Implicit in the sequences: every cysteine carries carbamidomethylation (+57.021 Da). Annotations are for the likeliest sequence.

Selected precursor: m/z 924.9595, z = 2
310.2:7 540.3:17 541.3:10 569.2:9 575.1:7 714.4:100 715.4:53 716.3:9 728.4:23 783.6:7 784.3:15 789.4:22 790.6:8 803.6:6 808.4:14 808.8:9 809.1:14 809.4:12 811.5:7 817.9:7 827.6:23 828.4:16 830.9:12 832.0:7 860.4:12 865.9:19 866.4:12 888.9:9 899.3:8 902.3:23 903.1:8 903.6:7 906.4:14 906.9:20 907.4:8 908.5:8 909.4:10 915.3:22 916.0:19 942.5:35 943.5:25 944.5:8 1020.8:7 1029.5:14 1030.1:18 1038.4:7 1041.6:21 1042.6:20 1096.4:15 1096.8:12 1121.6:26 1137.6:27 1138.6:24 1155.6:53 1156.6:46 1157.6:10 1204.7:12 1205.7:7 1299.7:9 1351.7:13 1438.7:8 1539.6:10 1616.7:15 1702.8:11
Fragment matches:
310.2  y2
728.4  y6
817.9  y13(2+)
909.4  b7
916.0  parent-18(2+)
1096.4  y9
1121.6  b9
1351.7  b11
1438.7  b12
1539.6  b13
1616.7  y13-18
1702.8  b14
Interpretation: ITYFLDRPDVMSTYK [0.90]
PTMs: none
Monoisotopic mass: 1847.9128 Da
Bonds covered: 8 of 14
From protein: Aminopeptidase N (AB1Y20_007280, A0AB34IX24)
Protein positions: 163-177
Protein's organism: Prymnesium parvum
Observed mass: 1847.904 Da

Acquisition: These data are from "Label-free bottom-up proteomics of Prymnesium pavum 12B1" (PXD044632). The origin of the sample is Prymnesium parvum. The sample: strain: 12B1; material: lyophilized cell pellet; extract: tryptic peptides (urea/SDS lysate). Proteins were subjected to digestion with trypsin. The fragmentation method was CID, and the measurements were made on Orbitrap Fusion. MS2 resolution: low (0.5 m/z tolerance).